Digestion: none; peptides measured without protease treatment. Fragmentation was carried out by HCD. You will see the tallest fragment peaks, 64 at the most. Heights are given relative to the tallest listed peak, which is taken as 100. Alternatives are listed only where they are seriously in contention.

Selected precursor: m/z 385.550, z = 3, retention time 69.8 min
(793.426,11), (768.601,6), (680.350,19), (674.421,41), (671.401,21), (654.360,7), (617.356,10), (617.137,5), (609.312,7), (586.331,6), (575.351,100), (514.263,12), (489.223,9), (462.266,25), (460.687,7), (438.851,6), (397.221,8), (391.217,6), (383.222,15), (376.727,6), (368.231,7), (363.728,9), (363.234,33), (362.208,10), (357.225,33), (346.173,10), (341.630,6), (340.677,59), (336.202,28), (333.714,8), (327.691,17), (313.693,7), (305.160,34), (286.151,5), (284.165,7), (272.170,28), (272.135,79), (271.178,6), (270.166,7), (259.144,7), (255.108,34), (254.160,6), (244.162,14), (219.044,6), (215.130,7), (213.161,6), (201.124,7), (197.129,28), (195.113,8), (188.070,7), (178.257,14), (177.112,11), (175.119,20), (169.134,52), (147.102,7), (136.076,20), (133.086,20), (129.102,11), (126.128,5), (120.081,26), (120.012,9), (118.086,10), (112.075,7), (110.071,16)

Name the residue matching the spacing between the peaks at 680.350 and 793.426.
Gap of 113.076 observed, consistent with residue mass 113.084 for leucine or isoleucine (L/I).

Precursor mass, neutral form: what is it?
(m/z − 1.00728) × 3 = 1153.628 Da.

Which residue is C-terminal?
Valine, V.

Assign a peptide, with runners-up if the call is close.
RSLHDAIMIV
Confidence: 98%
Close rivals: none

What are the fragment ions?
ion	m/z
H immonium	110.071
y1+	118.086
y2-H2O+	213.161
b5++	305.160
b6++	340.677
b3+	357.225
y3+	362.208
b7++	397.221
b5+	609.312
b6+	680.350
b7+	793.426